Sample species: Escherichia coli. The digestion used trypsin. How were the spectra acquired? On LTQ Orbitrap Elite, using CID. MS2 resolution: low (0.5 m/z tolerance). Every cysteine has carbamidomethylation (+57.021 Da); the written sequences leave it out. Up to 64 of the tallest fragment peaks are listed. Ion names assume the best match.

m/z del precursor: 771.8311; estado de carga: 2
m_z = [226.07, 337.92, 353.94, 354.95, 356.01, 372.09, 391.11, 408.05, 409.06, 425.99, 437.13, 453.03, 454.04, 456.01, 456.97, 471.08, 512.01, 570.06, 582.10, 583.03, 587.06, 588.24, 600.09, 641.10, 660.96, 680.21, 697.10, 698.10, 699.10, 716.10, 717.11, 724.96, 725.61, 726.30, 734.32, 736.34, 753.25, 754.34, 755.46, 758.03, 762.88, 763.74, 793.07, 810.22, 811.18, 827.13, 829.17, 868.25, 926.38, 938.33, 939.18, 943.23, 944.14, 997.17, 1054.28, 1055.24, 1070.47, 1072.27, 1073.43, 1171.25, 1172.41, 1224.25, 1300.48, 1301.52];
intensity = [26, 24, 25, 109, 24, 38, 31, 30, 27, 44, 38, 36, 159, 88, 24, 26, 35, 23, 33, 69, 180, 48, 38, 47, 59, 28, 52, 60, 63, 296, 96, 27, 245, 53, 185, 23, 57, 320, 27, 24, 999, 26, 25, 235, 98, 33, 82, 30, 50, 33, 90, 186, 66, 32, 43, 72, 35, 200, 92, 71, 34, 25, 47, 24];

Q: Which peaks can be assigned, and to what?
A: 456.01 (y4), 587.06 (y5), 716.10 (y6), 829.17 (y7), 943.23 (y8), 1072.27 (y9), 1300.48 (y11), 372.09 (b3), 471.08 (b4), 600.09 (b5), 827.13 (b7), 1224.25 (b10), 734.32 (b12++), 570.06 (y5-NH3), 698.10 (y6-H2O), 699.10 (y6-NH3), 1054.28 (y9-H2O), 1055.24 (y9-NH3), 226.07 (b2-NH3), 353.94 (b3-H2O), 354.95 (b3-NH3), 453.03 (b4-H2O), 454.04 (b4-NH3), 582.10 (b5-H2O), 583.03 (b5-NH3), 697.10 (b6-NH3), 810.22 (b7-NH3), 938.33 (b8-H2O), 939.18 (b8-NH3), 762.88 (prec-H2O++), 356.01 (b3-NH3 M+1), 456.97 (y4 M+1), 588.24 (y5 M+1), 717.11 (y6 M+1), 944.14 (y8 M+1), 1073.43 (y9 M+1), 1301.52 (y11 M+1)

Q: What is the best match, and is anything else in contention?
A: QNEVENLEMHNEG
How sure: confident
Other candidates: none

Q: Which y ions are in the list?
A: y4, y5, y6, y7, y8, y9 and y11.

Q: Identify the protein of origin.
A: Amidophosphoribosyltransferase (purF, P0AG16), residues 493 to 505.